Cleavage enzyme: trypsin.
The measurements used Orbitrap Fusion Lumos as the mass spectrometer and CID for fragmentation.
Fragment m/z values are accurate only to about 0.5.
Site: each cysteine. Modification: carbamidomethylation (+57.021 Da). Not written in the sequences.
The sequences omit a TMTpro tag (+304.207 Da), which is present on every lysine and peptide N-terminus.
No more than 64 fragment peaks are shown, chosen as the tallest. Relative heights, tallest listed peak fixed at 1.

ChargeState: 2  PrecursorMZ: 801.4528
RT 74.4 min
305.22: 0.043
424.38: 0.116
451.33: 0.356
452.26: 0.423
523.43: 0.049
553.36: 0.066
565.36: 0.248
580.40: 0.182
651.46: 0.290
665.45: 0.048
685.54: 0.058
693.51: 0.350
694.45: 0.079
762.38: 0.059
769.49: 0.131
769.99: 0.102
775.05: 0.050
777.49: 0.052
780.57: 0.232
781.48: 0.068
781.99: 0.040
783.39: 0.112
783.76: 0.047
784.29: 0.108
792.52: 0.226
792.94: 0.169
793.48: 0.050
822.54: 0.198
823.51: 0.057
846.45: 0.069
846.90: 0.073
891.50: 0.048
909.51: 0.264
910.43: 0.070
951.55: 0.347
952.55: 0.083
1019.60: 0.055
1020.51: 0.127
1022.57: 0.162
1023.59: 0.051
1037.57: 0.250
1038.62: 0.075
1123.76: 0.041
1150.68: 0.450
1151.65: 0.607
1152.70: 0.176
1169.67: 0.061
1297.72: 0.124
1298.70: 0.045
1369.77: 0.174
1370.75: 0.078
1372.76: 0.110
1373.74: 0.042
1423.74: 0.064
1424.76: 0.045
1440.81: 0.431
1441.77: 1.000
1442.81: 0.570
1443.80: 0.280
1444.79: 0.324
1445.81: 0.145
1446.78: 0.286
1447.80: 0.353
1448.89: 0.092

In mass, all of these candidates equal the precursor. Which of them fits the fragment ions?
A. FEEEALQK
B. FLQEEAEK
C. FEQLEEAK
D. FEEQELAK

Answer: B

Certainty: 99%
Assigned peaks: 424.38 a1, 451.33 y1, 452.26 b1, 565.36 b2, 580.40 y2, 651.46 y3, 665.45 a3, 693.51 b3, 694.45 b3 iso1, 762.38 y4-H2O, 780.57 y4, 781.48 y4 iso1, 792.52 precursor-H2O 2+, 822.54 b4, 823.51 b4 iso1, 891.50 y5-H2O, 909.51 y5, 910.43 y5 iso1, 951.55 b5, 952.55 b5 iso1, 1019.60 y6-H2O, 1020.51 y6-NH3, 1022.57 b6, 1023.59 b6 iso1, 1037.57 y6, 1038.62 y6 iso1, 1150.68 y7, 1151.65 b7, 1152.70 b7 iso1